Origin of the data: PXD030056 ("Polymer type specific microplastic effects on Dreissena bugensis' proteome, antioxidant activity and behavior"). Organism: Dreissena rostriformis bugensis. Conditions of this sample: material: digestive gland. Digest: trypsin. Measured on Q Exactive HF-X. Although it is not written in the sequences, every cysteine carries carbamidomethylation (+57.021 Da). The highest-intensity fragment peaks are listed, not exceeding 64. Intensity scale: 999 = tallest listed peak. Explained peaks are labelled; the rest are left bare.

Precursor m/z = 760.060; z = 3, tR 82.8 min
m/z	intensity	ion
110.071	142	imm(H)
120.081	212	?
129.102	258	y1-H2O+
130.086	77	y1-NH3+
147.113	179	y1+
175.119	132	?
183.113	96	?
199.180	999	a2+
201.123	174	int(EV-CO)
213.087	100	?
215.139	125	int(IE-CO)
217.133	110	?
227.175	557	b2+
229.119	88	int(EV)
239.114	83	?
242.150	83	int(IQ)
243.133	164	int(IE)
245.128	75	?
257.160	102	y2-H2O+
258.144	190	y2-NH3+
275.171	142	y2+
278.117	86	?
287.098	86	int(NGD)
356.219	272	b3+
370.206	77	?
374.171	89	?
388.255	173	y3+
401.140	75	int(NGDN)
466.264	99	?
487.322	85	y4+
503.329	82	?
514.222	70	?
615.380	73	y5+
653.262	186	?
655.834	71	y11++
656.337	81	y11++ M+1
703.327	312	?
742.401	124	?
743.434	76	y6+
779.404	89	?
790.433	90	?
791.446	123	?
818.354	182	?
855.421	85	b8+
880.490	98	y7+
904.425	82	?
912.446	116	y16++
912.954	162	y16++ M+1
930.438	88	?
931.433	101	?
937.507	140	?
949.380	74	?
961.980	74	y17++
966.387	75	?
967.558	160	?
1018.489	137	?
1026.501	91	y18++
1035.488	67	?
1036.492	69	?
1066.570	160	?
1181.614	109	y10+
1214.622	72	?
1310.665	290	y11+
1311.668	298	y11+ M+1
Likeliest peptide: IIEVNGDNIEDVSHQQVIQK
Probability: 0.99
Other contenders: none close
Chemical formula: C97H160N28O35
Monoisotopic mass: 2277.1601 Da
Share of listed intensity explained: 61%
Backbone bonds with an ion: 13 of 19
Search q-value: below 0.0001
Neutral mass: 2277.158 Da